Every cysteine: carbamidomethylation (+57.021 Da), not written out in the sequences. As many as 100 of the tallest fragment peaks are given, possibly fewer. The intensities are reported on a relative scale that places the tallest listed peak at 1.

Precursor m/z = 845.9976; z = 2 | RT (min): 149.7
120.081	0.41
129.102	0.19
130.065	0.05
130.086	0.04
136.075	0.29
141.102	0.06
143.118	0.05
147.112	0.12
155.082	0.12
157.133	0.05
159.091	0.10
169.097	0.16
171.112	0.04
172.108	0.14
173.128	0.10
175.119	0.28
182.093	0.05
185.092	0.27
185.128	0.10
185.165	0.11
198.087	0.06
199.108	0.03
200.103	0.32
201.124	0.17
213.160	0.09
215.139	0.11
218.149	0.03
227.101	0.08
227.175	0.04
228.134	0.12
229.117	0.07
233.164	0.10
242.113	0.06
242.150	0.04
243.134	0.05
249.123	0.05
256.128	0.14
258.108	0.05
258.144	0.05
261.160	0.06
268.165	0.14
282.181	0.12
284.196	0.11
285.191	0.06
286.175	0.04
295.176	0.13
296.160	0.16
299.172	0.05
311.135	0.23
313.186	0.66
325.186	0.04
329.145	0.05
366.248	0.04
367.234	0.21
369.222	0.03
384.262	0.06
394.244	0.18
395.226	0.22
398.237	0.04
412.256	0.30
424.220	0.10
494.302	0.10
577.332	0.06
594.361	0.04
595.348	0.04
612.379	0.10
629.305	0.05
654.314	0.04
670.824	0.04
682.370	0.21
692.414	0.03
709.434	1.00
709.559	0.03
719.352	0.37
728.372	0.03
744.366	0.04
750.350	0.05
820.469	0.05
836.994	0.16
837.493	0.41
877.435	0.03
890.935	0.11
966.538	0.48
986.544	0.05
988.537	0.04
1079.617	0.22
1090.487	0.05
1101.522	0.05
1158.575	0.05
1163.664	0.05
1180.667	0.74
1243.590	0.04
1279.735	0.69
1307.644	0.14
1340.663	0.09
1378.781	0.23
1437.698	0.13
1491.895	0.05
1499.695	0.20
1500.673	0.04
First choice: QALVVTLEQPPNLLR
Probability correct: 99%
Modifications: none
Formula: C76H131N21O22
Theoretical neutral mass: 1689.9778 Da
Backbone bonds with an ion: 9 of 14
From protein: Eukaryotic translation initiation factor 4 gamma 1 (EIF4G1, Q04637)
Protein positions: 1529-1543
Peak labels: y1 175.119 | y6 709.434 | y7 837.493 | y8 966.538 | y10 1180.667 | y11 1279.735 | y13 1491.895 | b2 200.103 | b3 313.186 | b4 412.256 | b10 1079.617 | y3-NH3 384.262 | y6-NH3 692.414 | y7-NH3 820.469 | b2-H2O 182.093 | b3-H2O 295.176 | b3-NH3 296.160 | b4-H2O 394.244 | b4-NH3 395.226 | b5-NH3 494.302 | b6-H2O 594.361 | b6-NH3 595.348 | a2 172.108 | a3 285.191 | parent-H2O²⁺ 836.994 | AL-CO internal 157.133 | VT-CO internal 173.128 | AL internal 185.128 | LV-CO internal 185.165 | VT internal 201.124 | LV internal 213.160 | TL internal 215.139 | LL internal 227.175 | NL internal 228.134 | LE internal 243.134 | EQ internal 258.108 | ALV internal 284.196 | PNL internal 325.186

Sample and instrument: Biological source: Homo sapiens. Sample details: material: cultured cells; medium: RPMI 1640 with 10% fetal calf serum. Tandem mass spectra were obtained by HCD.